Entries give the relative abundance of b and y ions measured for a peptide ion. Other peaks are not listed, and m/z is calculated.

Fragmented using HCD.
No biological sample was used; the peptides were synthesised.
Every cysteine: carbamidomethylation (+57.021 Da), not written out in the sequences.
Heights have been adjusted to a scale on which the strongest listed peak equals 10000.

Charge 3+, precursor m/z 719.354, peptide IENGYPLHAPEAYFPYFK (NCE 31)
(147.11, 1500) "y1",(243.13, 6001) "b2",(294.18, 3899) "y2",(351.19, 400) "y5^2+",(357.18, 400) "b3",
(414.20, 500) "b4",(457.24, 700) "y3",(554.30, 10000) "y4",(577.26, 200) "b5",(581.28, 500) "y9^2+",
(685.33, 1801) "y11^2+",(701.37, 2100) "y5",(790.40, 3000) "y13^2+",(864.43, 1300) "y6",(871.93, 300) "y14^2+",
(900.44, 300) "y15^2+",(935.47, 1100) "y7",(957.46, 2100) "y16^2+",(1021.99, 800) "y17^2+",(1064.51, 500) "y8",
(1161.56, 8198) "y9",(1232.60, 3000) "y10",(1369.66, 1200) "y11",(1455.69, 300) "b13",(1482.74, 400) "y12",
(1579.79, 900) "y13"

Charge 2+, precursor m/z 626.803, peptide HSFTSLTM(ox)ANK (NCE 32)
(147.11, 1300) "y1",(225.10, 10000) "b2",(261.16, 2300) "y2",(332.19, 1300) "y3",(372.17, 1200) "b3",
(387.69, 300) "b7^2+",(461.21, 300) "b8^2+",(479.23, 900) "y4",(560.25, 500) "b5",(580.28, 1400) "y5",
(673.33, 1000) "b6",(693.36, 500) "y6",(774.38, 800) "b7",(780.39, 1100) "y7",(881.44, 1700) "y8",
(921.41, 400) "b8",(992.45, 600) "b9",(1028.51, 3301) "y9",(1106.49, 300) "b10",(1115.54, 3401) "y10"

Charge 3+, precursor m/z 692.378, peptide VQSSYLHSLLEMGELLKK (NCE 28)
(147.11, 300) "y1",(228.13, 3201) "b2",(275.21, 300) "y2",(315.17, 400) "b3",(388.29, 200) "y3",
(409.74, 100) "y7^2+",(474.27, 100) "y8^2+",(501.38, 200) "y4",(629.33, 100) "b11^2+",(630.87, 100) "y11^2+",
(687.44, 500) "y6",(699.39, 600) "y12^2+",(755.94, 400) "y13^2+",(787.88, 100) "b14^2+",(818.48, 600) "y7",
(837.47, 400) "y14^2+",(880.98, 1100) "y15^2+",(924.50, 10000) "y16^2+",(947.52, 700) "y8",(988.53, 1000) "y17^2+",
(1015.52, 100) "b9",(1060.61, 500) "y9",(1173.69, 200) "y10",(1257.65, 100) "b11",(1260.72, 400) "y11",
(1397.78, 200) "y12"

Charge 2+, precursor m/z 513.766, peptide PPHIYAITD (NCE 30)
(134.04, 3999) "y1",(195.11, 200) "b2",(235.09, 10000) "y2",(304.66, 800) "b5^2+",(332.17, 600) "b3",
(340.18, 2300) "b6^2+",(396.72, 100) "b7^2+",(445.26, 2000) "b4",(447.25, 1700) "b8^2+",(608.32, 1801) "b5",
(679.36, 9302) "b6",(792.44, 7202) "b7",(893.49, 700) "b8"

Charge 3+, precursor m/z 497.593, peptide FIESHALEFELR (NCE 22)
(175.12, 200) "y1",(261.16, 2800) "b2",(282.66, 400) "y4^2+",(288.20, 900) "y2",(307.65, 300) "b5^2+",
(343.17, 600) "b6^2+",(390.20, 100) "b3",(399.71, 300) "b7^2+",(417.25, 400) "y3",(464.23, 500) "b8^2+",
(507.77, 1100) "y8^2+",(551.29, 1100) "y9^2+",(564.31, 900) "y4",(615.81, 10000) "y10^2+",(672.35, 2400) "y11^2+",
(685.33, 200) "b6",(693.36, 700) "y5",(806.44, 400) "y6",(877.48, 200) "y7",(927.46, 100) "b8"

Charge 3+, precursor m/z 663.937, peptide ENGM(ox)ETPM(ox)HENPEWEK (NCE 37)
(147.11, 7300) "y1",(244.09, 1600) "b2",(276.16, 4700) "y2",(301.11, 900) "b3",(344.67, 1000) "y5^2+",
(462.23, 8101) "y3",(534.74, 4500) "y8^2+",(591.28, 1000) "y4",(608.26, 1600) "y9^2+",(656.78, 6602) "y10^2+",
(688.33, 10000) "y5",(700.27, 400) "b12^2+",(707.31, 1200) "y11^2+",(802.37, 5601) "y6",(931.42, 4500) "y7",
(1068.47, 5298) "y8",(1215.51, 500) "y9",(1312.56, 900) "y10"

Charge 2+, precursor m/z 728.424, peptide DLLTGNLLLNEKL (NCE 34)
(132.10, 141) "y1",(229.12, 10000) "b2",(260.20, 2394) "y2",(342.20, 2113) "b3",(389.24, 986) "y3",
(443.25, 845) "b4",(500.27, 282) "b5",(503.28, 3804) "y4",(614.31, 282) "b6",(616.37, 3240) "y5",
(727.40, 845) "b7",(729.45, 2253) "y6",(840.48, 282) "b8",(842.53, 986) "y7",(956.58, 845) "y8",
(1013.60, 3381) "y9",(1114.65, 4648) "y10",(1227.73, 986) "y11"

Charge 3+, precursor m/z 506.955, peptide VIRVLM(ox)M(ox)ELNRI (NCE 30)
(132.10, 5000) "y1",(213.16, 3501) "b2",(288.20, 900) "y2",(291.21, 1300) "b5^2+",(364.73, 5200) "b6^2+",
(369.26, 2300) "b3",(396.21, 1200) "y6^2+",(402.25, 6802) "y3",(438.25, 1500) "b7^2+",(468.33, 1600) "b4",
(469.73, 1300) "y7^2+",(515.33, 10000) "y4",(581.41, 6099) "b5",(644.37, 6001) "y5",(653.85, 8501) "y10^2+",
(710.39, 6099) "y11^2+",(728.45, 4500) "b6",(791.41, 3999) "y6"

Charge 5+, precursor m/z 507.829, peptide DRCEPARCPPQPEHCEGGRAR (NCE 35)
(175.12, 400) "y1",(258.65, 300) "y5^2+",(272.14, 100) "b2",(281.11, 300) "b4^2+",(314.82, 700) "y8^3+",
(323.17, 200) "y6^2+",(329.63, 100) "b5^2+",(349.15, 1300) "b8^3+",(381.50, 100) "b9^3+",(390.18, 1500) "y10^3+",
(403.19, 1000) "y7^2+",(432.17, 200) "b3",(443.20, 400) "b7^2+",(471.72, 3701) "y8^2+",(497.57, 100) "y13^3+",
(523.22, 10000) "b8^2+",(536.24, 1100) "y9^2+",(561.21, 600) "b4",(571.75, 500) "b9^2+",(584.77, 9302) "y10^2+",
(620.27, 100) "b10^2+",(648.80, 100) "y11^2+",(684.30, 1899) "b11^2+",(797.35, 200) "b13^2+",(805.37, 100) "y7"